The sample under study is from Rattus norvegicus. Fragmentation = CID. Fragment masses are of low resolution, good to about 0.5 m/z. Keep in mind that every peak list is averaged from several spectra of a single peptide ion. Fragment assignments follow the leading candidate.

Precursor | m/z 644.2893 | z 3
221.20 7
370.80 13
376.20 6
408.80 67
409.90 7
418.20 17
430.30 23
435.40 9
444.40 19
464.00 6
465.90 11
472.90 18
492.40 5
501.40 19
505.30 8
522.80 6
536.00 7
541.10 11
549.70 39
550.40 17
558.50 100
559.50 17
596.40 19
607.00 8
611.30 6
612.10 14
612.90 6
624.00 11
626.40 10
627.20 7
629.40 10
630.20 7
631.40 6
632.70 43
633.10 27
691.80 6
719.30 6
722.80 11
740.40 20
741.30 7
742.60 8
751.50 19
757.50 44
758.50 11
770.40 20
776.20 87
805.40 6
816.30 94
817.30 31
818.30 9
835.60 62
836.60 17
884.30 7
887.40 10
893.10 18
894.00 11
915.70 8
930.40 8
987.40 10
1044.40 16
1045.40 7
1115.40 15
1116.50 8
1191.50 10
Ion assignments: 430.30 -> y4, 719.30 -> y6 +C(+57.02)E, 816.30 -> y7 +P, 408.80 -> y7++, 930.40 -> y8 +N, 465.90 -> y8++, 987.40 -> y9 +G, 1044.40 -> y10 +G, 522.80 -> y10++, 1191.50 -> y11 +F, 596.40 -> y11++, 757.50 -> y14++ +PPQ, 835.60 -> y15++ +R, 915.70 -> y16++ +C(+57.02), 418.20 -> b3 +TC(+57.02)R, 740.40 -> b6 +PPQ, 370.80 -> b6++, 887.40 -> b7 +F, 444.40 -> b7++, 472.90 -> b8++ +G, 501.40 -> b9++ +G, 1115.40 -> b10 +N, 558.50 -> b10++, 607.00 -> b11++ +P, 751.50 -> b13++ +C(+57.02)E, 893.10 -> b16++ +GPE, 492.40 -> b9-H2O++, 741.30 -> b6 M+1, 817.30 -> y7 M+1, 1045.40 -> y10 M+1, 1116.50 -> b10 M+1
First choice: TC(+57.02)RPPQFGGNPC(+57.02)EGPEK [99%]
Cleavages seen: 11 of 16
From protein: Adhesion G protein-coupled receptor B1 (Adgrb1, C0HL12)
Protein positions: 431-447
Species: Rattus norvegicus
Order not fixed by the main ion series: P4-Q6, C12-E13, G14-E16